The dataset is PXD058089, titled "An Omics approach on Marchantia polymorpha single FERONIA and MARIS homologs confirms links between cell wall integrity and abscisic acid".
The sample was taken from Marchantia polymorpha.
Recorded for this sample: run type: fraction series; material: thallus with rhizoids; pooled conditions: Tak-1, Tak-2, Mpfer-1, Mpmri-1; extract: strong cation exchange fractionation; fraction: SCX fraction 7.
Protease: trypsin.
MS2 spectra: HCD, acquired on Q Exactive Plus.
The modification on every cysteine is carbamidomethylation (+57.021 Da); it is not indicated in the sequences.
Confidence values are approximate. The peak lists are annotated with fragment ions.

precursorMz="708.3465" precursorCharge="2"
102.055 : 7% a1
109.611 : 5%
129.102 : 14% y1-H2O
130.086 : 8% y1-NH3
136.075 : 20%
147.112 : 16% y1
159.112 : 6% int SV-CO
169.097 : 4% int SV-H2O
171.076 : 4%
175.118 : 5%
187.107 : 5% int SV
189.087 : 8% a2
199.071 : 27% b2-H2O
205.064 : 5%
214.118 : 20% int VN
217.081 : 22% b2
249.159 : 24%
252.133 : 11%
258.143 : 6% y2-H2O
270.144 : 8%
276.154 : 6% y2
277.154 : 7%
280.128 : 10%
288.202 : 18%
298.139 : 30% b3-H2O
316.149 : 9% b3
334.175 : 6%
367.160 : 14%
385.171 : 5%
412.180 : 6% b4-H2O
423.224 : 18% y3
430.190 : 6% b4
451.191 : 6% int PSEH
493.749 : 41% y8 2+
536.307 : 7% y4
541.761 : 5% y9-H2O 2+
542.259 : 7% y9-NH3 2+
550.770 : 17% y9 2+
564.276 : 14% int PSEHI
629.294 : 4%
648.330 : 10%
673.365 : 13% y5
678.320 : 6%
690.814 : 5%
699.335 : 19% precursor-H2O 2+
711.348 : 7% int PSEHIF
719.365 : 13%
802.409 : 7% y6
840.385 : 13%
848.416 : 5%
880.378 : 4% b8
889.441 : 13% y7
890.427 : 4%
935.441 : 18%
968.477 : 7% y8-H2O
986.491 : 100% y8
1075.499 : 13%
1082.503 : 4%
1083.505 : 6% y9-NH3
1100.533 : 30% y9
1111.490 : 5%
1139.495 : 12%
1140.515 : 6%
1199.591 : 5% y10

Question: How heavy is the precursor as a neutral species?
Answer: Mass (neutral) 1414.678 Da, computed as (m/z − 1.00728) × 2.

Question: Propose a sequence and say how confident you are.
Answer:
1) ESVNPSEHIFEK (99%)

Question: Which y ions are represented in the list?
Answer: y1, y2, y3, y4, y5, y6, y7, y8, y9 and y10.